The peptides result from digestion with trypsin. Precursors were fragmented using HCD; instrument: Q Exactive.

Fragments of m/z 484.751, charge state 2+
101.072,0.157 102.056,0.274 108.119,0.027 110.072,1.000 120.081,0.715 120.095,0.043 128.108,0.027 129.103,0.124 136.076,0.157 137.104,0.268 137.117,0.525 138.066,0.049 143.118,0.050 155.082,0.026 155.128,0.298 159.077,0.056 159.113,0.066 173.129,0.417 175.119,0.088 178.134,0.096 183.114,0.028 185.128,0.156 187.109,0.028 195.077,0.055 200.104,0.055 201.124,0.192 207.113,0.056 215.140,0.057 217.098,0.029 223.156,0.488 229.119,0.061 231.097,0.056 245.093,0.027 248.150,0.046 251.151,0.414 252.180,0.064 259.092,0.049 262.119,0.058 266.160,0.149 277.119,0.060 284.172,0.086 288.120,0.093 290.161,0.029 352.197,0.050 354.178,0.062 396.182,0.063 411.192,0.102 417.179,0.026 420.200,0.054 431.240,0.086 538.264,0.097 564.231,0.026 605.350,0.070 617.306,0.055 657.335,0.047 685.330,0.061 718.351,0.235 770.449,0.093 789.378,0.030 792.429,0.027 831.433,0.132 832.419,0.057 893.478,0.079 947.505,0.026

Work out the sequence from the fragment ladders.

Precursor m/z = 484.751, charge = 2+, neutral mass = 967.487 Da.

The y-ion series, read from the C-terminus, with a start of 19.018 (water plus a proton):
y1 155.128: +136.110 = K(+8.01)
y2 284.172: +129.044 = E
y3 431.240: +147.068 = F
y 617.306: +186.066 = a gap (could be W, or A + D, or E + G, in either order)
y 718.351: +101.045 = T
y 831.433: +113.082 = L/I
Final y -> MH+: 137.06 = H

b series from the N-terminal end, starting value H+ (1.007):
b2 251.151: +250.144 = a gap (could be H + L/I, in either order)
b3 352.197: +101.046 = T
b 538.264: +186.067 = a gap (could be W, or A + D, or E + G, in either order)
b 685.330: +147.066 = F
Last b -> MH+ - H2O (whole peptide): 265.15 = a gap (could be H + K, in either order)

Putting the steps together: HLT{186.067}FEK[Label:13C(6)15N(2)]. This is not a full sequence. I and L are not distinguished.

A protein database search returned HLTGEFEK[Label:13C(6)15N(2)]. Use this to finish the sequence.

186.067 = GE (calculated 186.064)
Calculated mass 967.485 Da; observed 967.487 Da.

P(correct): 99%
Explained peaks: imm. E (102.056) | imm. H (110.072) | imm. F (120.081) | y1-H2O (137.117) | y1 (155.128) | internal-TG (159.077) | internal-LT (215.140) | a2 (223.156) | b2 (251.151) | y2-H2O (266.160) | internal-EF (277.119) | y2 (284.172) | internal-TGE (288.120) | b3 (352.197) | y3 (431.240) | b5 (538.264) | y5 (617.306) | a6 (657.335) | b6 (685.330) | y6 (718.351) | y7 (831.433)